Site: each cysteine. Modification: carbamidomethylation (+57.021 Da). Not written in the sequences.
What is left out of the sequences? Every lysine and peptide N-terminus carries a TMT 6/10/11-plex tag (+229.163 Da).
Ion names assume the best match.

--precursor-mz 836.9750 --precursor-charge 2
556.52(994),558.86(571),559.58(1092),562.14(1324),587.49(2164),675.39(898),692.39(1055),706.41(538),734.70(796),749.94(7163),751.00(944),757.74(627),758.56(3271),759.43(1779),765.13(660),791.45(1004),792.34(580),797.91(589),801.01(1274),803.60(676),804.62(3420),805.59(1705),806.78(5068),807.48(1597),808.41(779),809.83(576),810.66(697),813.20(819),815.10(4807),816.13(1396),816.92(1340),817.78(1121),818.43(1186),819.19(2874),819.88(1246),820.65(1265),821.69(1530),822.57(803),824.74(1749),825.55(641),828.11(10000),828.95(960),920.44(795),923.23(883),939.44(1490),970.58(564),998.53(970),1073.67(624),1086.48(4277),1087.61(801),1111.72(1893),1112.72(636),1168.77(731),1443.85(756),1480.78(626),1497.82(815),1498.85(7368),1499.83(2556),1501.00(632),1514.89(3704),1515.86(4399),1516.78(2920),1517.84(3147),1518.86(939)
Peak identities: 556.52 is b5^2+, 559.58 is a1, 562.14 is y5, 587.49 is b1, 675.39 is y6, 692.39 is b8^2+, 706.41 is a2, 749.94 is b9^2+, 807.48 is a3, 818.43 is b3-NH3, 828.11 is precursor-H2O^2+, 939.44 is y8, 970.58 is a4, 998.53 is b4, 1086.48 is y9, 1087.61 is y9 iso1, 1111.72 is b5, 1112.72 is b5 iso1, 1168.77 is b6, 1480.78 is b9-H2O, 1498.85 is b9, 1499.83 is b9 iso1
Ranked matches:
* KFTYLGSQDR (confidence 99%)
Molecular formula: C70[13C]8H123N17[15N]2O21 | Monoisotopic mass: 1671.9350 Da | Intensity explained: 43% | Bond coverage: 7 of 9 | Protein: Zinc finger CCCH-type antiviral protein 1 (ZC3HAV1, Q7Z2W4) | Residues the ladder does not order: T3-Y4, S7-Q8

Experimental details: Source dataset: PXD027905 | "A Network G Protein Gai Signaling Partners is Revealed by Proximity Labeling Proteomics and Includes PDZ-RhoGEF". Sample origin: Homo sapiens. Reduction with DTT, chloroacetamide alkylation, trypsin digestion, C18 desalting, TMT10plex labeling, pooled, high-pH reversed-phase fractionation into 8 fractions; nano-LC C18 50 cm, Orbitrap Fusion, multinotch SPS-MS3 quantitation. Protein cleavage by trypsin. Fragmentation: CID; instrument: Orbitrap Fusion. Fragment m/z values are accurate only to about 0.5.